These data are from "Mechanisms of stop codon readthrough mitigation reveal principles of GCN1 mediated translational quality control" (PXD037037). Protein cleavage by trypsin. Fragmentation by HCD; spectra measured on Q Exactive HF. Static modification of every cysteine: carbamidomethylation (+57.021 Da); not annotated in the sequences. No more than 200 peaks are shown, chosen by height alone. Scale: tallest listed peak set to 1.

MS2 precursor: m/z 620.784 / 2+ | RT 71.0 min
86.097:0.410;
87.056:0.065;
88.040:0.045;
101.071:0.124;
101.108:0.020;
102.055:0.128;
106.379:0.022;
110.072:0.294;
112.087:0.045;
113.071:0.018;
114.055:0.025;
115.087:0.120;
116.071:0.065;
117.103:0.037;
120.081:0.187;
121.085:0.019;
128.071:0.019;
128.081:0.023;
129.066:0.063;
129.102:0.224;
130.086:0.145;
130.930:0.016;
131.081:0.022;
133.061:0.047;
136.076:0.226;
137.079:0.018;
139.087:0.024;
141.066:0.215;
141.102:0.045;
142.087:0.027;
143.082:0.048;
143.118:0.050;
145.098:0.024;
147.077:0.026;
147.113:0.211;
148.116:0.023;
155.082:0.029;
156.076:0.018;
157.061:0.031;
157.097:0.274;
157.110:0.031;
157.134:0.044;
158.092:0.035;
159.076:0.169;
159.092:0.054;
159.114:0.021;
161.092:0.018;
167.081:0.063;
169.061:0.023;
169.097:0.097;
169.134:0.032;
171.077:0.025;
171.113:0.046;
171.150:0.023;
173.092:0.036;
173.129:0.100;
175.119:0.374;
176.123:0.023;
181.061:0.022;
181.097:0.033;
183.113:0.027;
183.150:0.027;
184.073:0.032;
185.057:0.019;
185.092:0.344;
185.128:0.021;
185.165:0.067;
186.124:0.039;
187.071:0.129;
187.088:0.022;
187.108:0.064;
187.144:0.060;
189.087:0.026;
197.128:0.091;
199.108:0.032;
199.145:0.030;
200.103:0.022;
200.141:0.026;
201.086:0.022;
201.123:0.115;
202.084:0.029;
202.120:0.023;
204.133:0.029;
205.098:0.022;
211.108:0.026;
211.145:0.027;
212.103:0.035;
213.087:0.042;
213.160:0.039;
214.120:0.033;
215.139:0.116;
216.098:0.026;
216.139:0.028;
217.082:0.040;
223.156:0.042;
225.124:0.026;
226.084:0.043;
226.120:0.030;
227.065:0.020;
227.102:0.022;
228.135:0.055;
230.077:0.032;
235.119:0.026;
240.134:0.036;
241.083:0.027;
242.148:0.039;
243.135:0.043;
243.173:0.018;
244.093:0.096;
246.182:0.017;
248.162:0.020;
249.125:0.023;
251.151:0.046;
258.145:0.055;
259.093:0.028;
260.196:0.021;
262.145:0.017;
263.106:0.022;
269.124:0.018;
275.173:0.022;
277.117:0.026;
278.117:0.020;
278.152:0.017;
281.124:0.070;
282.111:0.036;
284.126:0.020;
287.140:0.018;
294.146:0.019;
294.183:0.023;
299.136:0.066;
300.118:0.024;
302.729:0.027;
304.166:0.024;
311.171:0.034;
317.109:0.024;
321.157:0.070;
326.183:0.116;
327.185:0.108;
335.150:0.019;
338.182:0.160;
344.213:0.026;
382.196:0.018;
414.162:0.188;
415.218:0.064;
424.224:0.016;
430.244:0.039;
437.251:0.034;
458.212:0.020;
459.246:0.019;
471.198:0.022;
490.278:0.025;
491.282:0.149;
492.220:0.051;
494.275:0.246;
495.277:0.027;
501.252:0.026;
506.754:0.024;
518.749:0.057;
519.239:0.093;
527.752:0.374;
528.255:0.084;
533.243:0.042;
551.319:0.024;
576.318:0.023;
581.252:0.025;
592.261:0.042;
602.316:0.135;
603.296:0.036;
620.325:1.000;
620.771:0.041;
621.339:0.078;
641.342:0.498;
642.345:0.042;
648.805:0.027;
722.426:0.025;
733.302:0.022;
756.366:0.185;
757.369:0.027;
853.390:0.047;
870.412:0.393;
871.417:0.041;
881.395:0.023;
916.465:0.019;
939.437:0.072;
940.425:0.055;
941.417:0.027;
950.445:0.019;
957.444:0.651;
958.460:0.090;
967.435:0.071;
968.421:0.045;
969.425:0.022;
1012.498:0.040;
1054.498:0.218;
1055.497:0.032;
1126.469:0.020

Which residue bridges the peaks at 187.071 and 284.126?
Between the peaks lies a gap of 97.055, matching proline (P), for which the residue mass is 97.053.

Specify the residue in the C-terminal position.
R (arginine).

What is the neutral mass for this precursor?
The m/z less the proton mass (1.00728), all multiplied by 2, is 1239.553 Da.

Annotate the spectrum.
957.444,y8
641.342,y5
870.412,y7
527.752,y9++
175.119,y1
185.092,internal PS
157.097,internal GV
494.275,y4
136.076,immonium Y
129.102,internal GV-CO
1054.498,y9
414.162,internal DPSN
120.081,immonium F
756.366,y6
159.076,a2
338.182,y2
187.071,b2
519.239,y9-NH3++
528.255,y9++ 13C
939.437,y8-H2O
321.157,y2-NH3
281.124,internal PSN-H2O
299.136,internal PSN
87.056,immonium N
167.081,internal PS-H2O
518.749,y9-H2O++
940.425,y8-NH3
853.390,y7-NH3
88.040,immonium D
112.087,immonium R-NH3
642.345,y5 13C
213.087,internal DP
871.417,y7 13C
282.111,internal DPS-H2O
158.092,y1-NH3
437.251,y3
184.073,internal SN-H2O
230.077,internal ND
1055.497,y9 13C
157.110,y1-H2O
202.084,internal SN
495.277,y4 13C
757.369,y6 13C
300.118,internal DPS
317.109,internal SND
304.166,internal FGV
176.123,y1 13C
169.061,b2-H2O
263.106,internal DF
205.098,internal FG
284.126,b3
121.085,immonium F 13C
137.079,immonium Y 13C

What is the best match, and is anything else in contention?
- ADPSNDFGVYR (very high)